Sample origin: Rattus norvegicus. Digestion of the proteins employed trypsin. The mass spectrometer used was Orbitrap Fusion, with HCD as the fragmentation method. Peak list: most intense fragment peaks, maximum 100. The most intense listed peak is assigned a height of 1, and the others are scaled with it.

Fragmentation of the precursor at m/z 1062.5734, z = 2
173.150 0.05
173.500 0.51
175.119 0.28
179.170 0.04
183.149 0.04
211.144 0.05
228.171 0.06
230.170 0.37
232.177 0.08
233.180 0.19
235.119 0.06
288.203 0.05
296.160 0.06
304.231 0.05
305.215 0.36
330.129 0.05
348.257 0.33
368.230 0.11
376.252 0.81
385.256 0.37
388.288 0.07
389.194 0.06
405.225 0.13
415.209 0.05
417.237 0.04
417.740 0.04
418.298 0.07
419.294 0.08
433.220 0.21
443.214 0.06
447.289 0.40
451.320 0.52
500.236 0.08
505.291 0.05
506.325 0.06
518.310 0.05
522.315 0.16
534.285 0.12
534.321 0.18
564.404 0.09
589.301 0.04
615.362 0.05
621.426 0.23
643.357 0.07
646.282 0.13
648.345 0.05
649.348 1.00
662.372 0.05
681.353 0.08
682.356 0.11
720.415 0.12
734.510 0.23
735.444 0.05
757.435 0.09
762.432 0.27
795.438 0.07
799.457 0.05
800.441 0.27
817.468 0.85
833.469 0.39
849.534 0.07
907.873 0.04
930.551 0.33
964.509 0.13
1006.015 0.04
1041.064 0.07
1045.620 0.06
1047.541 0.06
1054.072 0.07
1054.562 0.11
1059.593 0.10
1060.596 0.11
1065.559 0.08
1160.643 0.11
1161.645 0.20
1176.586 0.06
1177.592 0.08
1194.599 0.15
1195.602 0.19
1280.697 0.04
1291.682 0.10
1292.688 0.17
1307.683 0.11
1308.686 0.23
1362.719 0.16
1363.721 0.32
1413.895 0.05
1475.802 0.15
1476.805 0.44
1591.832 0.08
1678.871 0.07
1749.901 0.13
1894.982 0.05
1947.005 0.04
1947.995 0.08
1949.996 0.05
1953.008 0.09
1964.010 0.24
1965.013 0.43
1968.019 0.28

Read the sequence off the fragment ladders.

The precursor has m/z 1062.5734 and charge 2+, which gives a neutral mass of 2123.132 Da.

Series: y; read from: C-terminus; start: water plus a proton (19.018):
y1 175.119: +156.101 = R
y2 288.203: +113.084 = L/I
y3 385.256: +97.053 = P
y4 522.315: +137.059 = H
y6 720.415: +198.100 = tentatively P + T, order unknown
y7 817.468: +97.053 = P
y8 930.551: +113.083 = L/I
y9 1059.593: +129.042 = E
y10 1160.643: +101.050 = T
y11 1291.682: +131.039 = M
y12 1362.719: +71.037 = A
y13 1475.802: +113.083 = L/I
Mass difference, last y ion to MH+: 648.34 = a gap that this step does not resolve

Take a proton (1.007) as the start and read the b series from the N-terminus:
b1 376.252: +375.245 = A with the terminal +304.21
b2 447.289: +71.037 = A
b3 534.321: +87.032 = S
b4 649.348: +115.027 = D
b5 762.432: +113.084 = L/I
b6 833.469: +71.037 = A
b7 964.509: +131.040 = M
b8 1065.559: +101.050 = T
b9 1194.599: +129.040 = E
b10 1307.683: +113.084 = L/I

These steps get as far as (+304.21)-AASDLAMTELP[gap 198.100]HPLR, leaving the gaps open. I and L are not distinguished.

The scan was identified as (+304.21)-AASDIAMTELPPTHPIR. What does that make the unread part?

198.100 = PT (calculated 198.100)
Calculated mass 2123.137 Da; observed 2123.132 Da.

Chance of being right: 99%
Marked peaks:
  175.119 y1
  183.149 int. LP-28
  211.144 int. LP
  235.119 int. HP
  288.203 y2
  296.160 int. PPT
  305.215 intact tag
  348.257 a1
  368.230 y3-17
  376.252 b1
  385.256 y3
  419.294 a2
  433.220 int. PPTH
  447.289 b2
  505.291 y4-17
  506.325 a3
  522.315 y4
  534.321 b3
  643.357 int. PPTHPI
  649.348 b4
  720.415 y6
  762.432 b5
  799.457 y7-18
  800.441 y7-17
  817.468 y7
  833.469 b6
  930.551 y8
  964.509 b7
  1047.541 b8-18
  1054.072 prec-17^2
  1059.593 y9
  1060.596 y9 iso1
  1065.559 b8
  1160.643 y10
  1176.586 b9-18
  1177.592 b9-18 iso1
  1194.599 b9
  1195.602 b9 iso1
  1291.682 y11
  1307.683 b10
  1362.719 y12
  1475.802 y13